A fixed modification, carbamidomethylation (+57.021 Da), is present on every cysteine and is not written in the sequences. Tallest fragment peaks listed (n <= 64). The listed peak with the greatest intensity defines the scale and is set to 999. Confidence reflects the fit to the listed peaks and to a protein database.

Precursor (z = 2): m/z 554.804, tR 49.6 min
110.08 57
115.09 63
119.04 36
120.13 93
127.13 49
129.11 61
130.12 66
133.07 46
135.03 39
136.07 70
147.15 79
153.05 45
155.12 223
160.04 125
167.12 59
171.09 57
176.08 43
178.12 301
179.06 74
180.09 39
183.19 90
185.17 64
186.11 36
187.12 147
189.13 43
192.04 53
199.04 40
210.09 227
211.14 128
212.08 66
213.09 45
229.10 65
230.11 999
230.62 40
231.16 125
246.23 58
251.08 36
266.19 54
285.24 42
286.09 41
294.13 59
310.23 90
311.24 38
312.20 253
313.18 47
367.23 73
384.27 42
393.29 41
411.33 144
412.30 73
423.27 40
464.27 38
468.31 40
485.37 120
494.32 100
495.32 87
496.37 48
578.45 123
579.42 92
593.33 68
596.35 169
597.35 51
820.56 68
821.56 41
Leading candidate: TPIVGQPSVPGG
Match confidence: 0.99
Modifications: none
Share of listed intensity explained: 35%
Bonds covered: 7 of 11
Specificity: one end was not made by the enzyme
Order taken from the database: T1-P2, P7-V9
Fragment annotation: 230.11 y3, 312.20 b3, 596.35 b6, 411.33 b4, 578.45 b6-H2O, 115.09 y2-H2O, 294.13 b3-H2O, 171.09 a2, 597.35 b6 13C, 133.07 y2, 393.29 b4-H2O, 468.31 b5, 199.04 b2

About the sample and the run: The protease here was trypsin. Ion dissociation was performed by HCD. The fragment scans are low resolution (about ±0.5 m/z).